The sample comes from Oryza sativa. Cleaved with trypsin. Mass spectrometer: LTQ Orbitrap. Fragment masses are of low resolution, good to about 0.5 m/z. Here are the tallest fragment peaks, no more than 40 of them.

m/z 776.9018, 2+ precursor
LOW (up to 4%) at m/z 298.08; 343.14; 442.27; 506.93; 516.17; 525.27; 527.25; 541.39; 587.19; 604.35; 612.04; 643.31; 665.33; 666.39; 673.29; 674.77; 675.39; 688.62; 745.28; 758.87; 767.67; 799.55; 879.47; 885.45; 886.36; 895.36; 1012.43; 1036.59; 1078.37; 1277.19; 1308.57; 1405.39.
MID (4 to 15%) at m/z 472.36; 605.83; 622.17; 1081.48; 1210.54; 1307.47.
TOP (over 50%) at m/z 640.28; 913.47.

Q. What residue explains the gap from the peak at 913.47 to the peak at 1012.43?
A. A difference of 98.96 is observed; it matches valine (V), residue mass 99.07.

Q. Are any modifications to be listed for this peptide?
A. Modifications to report: none.

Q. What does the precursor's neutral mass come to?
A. 1551.789 Da, where the mass equals 2 times (m/z − 1.00728).

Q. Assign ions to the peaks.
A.
472.36 → y4
745.28 → y7
913.47 → y9
1012.43 → y10
1210.54 → y12
605.83 → y12++
640.28 → b7
1081.48 → b12
1307.47 → y13-H2O
622.17 → b7-H2O

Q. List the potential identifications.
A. LGGDPTVPAGTDPVTR (firm)